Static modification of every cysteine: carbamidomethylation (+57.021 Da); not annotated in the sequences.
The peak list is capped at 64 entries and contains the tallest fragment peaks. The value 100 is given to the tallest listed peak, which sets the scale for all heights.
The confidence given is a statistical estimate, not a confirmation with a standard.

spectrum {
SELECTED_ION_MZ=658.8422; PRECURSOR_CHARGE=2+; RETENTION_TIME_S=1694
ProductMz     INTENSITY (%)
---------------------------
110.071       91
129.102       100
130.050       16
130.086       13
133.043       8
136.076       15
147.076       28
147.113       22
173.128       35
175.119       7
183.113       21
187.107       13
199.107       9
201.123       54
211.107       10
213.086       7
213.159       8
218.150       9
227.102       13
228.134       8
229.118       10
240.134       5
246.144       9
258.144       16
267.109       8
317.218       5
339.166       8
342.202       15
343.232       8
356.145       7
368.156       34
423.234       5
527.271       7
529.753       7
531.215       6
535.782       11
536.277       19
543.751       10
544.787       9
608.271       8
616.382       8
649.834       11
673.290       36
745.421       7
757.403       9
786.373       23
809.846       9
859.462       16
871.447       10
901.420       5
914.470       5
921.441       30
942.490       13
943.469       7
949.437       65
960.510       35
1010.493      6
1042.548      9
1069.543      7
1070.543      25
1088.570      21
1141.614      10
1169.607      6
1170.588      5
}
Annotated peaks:
| m/z | ion |
|---|---|
| 129.102 | y1-H2O |
| 201.123 | a2 |
| 960.510 | y8 |
| 147.113 | y1 |
| 1088.570 | y9 |
| 536.277 | y9-NH3 2+ |
| 859.462 | y7 |
| 258.144 | y2-H2O |
| 130.086 | y1-NH3 |
| 649.834 | precursor-H2O 2+ |
| 535.782 | y9-H2O 2+ |
| 229.118 | b2 |
| 211.107 | b2-H2O |
| 544.787 | y9 2+ |
| 339.166 | b3-H2O |
| 616.382 | y5 |
| 745.421 | y6 |
Proposed peptide: EVQTNELRAEK
Match probability: 99%
PTMs: none
Molecular formula: C54H93N17O21
Precursor mass error: -2.5 ppm
Share of listed intensity explained: 34%
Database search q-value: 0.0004
Taxon: Bos taurus
Neutral mass: 1315.670 Da
Residues the ladder does not order: E1-V2, L7-E10

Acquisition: The material is from Bos taurus. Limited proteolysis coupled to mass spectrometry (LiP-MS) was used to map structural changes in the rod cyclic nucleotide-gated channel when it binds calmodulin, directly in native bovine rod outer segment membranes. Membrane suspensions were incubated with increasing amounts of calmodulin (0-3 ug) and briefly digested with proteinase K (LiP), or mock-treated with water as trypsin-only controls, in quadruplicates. Sample conditions: material: rod outer segment membranes. Digestion protease: trypsin. Spectra were recorded on Orbitrap Exploris 480 using HCD fragmentation.